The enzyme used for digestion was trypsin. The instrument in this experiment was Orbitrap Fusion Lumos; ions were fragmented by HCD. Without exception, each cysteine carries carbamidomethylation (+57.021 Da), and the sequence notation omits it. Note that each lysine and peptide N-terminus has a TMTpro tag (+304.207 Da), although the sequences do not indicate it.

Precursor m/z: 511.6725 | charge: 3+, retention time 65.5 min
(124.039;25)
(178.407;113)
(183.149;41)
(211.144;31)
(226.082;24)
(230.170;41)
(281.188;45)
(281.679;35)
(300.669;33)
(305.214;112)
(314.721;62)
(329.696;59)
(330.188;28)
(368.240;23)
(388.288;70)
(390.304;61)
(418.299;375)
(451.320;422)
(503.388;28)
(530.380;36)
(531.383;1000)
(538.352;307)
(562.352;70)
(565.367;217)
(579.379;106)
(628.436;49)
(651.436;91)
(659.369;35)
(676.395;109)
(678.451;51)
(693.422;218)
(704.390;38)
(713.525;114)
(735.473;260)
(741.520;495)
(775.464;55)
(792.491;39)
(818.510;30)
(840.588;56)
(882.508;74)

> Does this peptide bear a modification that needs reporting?
No reportable modification.

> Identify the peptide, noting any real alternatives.
LLPLVNQK (99%)

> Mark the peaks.
internal LP-CO: 183.149
internal LP: 211.144
y2-NH3^2: 281.679
whole tag: 305.214
a1: 390.304
b1: 418.299
y1: 451.320
a2: 503.388
b2: 531.383
y2-NH3: 562.352
y2: 579.379
b3: 628.436
y3-NH3: 676.395
y3: 693.422
a4: 713.525
b4: 741.520
y4-NH3: 775.464
y4: 792.491
b5: 840.588

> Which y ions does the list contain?
y1, y2, y3 and y4.

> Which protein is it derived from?
Ester hydrolase C11orf54 (C11orf54, Q9H0W9), residues 68 to 75.

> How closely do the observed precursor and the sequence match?
Calc. m/z 511.6722, error +0.6 ppm.